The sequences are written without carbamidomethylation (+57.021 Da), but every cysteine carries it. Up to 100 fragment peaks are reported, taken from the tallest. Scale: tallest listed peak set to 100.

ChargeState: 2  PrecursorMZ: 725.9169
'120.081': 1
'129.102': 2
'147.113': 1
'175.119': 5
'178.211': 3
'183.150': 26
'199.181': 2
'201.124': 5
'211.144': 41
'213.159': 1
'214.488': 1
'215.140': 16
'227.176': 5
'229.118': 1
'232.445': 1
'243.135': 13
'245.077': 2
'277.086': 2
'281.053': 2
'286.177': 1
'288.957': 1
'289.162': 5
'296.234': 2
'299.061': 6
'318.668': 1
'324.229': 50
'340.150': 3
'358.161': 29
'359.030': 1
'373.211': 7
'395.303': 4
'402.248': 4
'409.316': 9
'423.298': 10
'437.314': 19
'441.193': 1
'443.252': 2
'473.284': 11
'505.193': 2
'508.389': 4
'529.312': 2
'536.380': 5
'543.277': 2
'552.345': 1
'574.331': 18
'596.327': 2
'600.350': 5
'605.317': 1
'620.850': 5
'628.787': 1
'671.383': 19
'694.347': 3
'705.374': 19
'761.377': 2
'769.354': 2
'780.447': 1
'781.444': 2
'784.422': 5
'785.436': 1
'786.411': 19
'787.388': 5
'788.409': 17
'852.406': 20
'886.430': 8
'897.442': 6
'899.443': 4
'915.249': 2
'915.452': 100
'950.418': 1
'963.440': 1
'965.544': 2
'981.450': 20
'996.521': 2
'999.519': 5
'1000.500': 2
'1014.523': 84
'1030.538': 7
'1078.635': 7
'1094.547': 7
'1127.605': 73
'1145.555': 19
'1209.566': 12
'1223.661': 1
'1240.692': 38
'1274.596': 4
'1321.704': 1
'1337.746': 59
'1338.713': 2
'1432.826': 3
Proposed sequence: LPLLVEDAARPEK, 99%
Modifications: none | Chemical formula: C65H111N17O20 | Monoisotopic mass: 1449.8191 Da | Mass error: +0.1 ppm | Bond coverage: 11 of 12 | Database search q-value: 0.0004 | Precursor neutral mass: 1449.819 Da
Ion assignments: 915.452 y(8), 1014.523 y(9), 1127.605 y(10), 1337.746 y(12), 324.229 b(3), 211.144 b(2), 1240.692 y(11), 183.150 a(2), 437.314 b(4), 671.383 y(6), 786.411 y(7), 423.298 internal PLLV, 409.316 a(4), 373.211 y(3), 1078.635 b(10), 897.442 y(8)-H2O, 620.850 y(11)++, 201.124 internal VE-CO, 600.350 y(5), 227.176 internal LL, 536.380 b(5), 508.389 a(5), 529.312 y(4), 296.234 a(3), 996.521 y(9)-H2O, 245.077 internal ED, 129.102 y(1)-H2O, 199.181 internal LL-CO, 1223.661 y(11)-NH3, 147.113 y(1), 780.447 b(7), 229.118 internal VE, 213.159 internal LV

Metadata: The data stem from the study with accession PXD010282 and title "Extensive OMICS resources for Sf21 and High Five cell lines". Species listed for the study: Spodoptera frugiperda and Trichoplusia ni. Experimental condition: strain: High Five; material: cells; extract: tryptic peptides, high pH reversed-phase prefractionated; method: MaxQuant Andromeda peak list, HCD FTMS. Protease: trypsin. The software merged each recognised isotope cluster into one peak at charge 1.